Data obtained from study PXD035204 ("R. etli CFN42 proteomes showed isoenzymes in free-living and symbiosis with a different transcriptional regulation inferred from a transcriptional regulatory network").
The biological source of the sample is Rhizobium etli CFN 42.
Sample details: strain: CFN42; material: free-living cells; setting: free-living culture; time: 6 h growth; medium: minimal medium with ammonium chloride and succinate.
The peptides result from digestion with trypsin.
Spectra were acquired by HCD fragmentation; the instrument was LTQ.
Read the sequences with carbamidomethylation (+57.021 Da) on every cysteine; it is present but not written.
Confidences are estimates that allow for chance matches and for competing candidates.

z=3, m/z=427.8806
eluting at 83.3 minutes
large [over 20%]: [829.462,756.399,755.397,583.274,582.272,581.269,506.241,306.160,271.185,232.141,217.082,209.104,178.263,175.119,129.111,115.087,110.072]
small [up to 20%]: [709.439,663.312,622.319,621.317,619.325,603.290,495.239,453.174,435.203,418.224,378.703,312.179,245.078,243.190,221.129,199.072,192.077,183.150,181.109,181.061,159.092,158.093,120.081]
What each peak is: y1 at 175.119, y2 at 306.160, y3 at 435.203, y4 at 506.241, y5 at 619.325, y7 at 829.462, b2 at 245.078, b4 at 453.174, b6 at 663.312, y1-NH3 at 158.093, a2 at 217.082, Imm-H at 110.072
Interpretation: DEAHPLLAEMR (very high, 99%)
Elemental formula: C54H88N16O18S
Backbone bonds with an ion: 7 of 10
Protein: Probable transcriptional regulator protein, MarR family (RHE_CH03358, Q2K4W5)
Location: 95-105
Species: Rhizobium etli
Precursor neutral mass: 1280.620 Da